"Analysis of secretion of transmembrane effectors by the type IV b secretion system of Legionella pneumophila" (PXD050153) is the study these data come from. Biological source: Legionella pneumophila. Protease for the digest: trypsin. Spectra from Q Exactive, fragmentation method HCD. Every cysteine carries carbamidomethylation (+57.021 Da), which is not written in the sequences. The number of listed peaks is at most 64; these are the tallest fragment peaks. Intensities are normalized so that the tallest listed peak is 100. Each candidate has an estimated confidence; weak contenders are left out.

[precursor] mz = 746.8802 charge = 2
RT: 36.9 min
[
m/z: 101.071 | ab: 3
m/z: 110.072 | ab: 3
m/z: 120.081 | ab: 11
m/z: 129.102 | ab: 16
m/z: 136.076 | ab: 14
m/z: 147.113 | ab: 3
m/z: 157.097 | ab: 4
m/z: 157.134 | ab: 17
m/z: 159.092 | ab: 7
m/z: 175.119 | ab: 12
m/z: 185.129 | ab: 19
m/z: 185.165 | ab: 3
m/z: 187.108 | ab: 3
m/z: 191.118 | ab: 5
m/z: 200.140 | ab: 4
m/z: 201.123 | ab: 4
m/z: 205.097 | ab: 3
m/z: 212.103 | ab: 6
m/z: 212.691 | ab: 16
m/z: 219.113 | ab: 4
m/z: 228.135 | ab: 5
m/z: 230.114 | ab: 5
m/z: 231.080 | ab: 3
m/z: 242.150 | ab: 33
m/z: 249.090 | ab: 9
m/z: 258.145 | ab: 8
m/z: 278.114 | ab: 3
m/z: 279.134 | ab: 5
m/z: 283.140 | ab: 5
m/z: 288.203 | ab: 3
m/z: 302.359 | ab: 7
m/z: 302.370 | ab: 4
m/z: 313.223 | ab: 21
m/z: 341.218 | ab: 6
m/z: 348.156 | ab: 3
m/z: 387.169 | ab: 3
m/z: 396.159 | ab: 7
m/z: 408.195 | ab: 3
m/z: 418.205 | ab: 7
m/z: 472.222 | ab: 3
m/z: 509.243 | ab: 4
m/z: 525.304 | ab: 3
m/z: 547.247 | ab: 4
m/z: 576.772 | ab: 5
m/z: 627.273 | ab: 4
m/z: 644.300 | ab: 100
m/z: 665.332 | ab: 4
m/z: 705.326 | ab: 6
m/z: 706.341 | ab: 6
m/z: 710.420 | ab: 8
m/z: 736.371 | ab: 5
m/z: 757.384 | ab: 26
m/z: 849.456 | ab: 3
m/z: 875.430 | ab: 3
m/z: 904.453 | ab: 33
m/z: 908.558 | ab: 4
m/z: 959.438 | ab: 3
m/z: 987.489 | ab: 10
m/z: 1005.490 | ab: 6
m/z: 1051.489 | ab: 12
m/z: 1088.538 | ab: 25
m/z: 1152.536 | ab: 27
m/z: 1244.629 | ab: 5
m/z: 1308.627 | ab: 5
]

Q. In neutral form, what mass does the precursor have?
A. Applying (m/z − 1.00728) × 2 yields 1491.746 Da.

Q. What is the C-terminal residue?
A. Arginine (R)

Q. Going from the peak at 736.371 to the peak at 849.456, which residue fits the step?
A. Observed difference: 113.085. Matching residue: leucine or isoleucine (L/I). Residue mass: 113.084.

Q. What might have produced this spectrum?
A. ALGVTM[Oxidation]FLPEQDR (prob. 0.99)

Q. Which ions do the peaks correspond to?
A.
101.071	imm. Q
120.081	imm. F
129.102	internal GV-CO
157.097	internal GV
157.134	a2
175.119	y1
185.129	b2
201.123	internal VT
231.080	internal TM[Oxidation]-H2O
242.150	b3
249.090	internal TM[Oxidation]
258.145	internal GVT
313.223	a4
341.218	b4
348.156	internal VTM[Oxidation]
396.159	internal TM[Oxidation]F
408.195	internal M[Oxidation]FL
418.205	y3
509.243	internal TM[Oxidation]FL
525.304	b6-CH4SO
547.247	y4
576.772	y9^2+
627.273	y5-NH3
644.300	y5
736.371	b7
757.384	y6
849.456	b8
904.453	y7
987.489	y8-CH4SO
1051.489	y8
1088.538	y9-CH4SO
1152.536	y9
1244.629	y11-CH4SO
1308.627	y11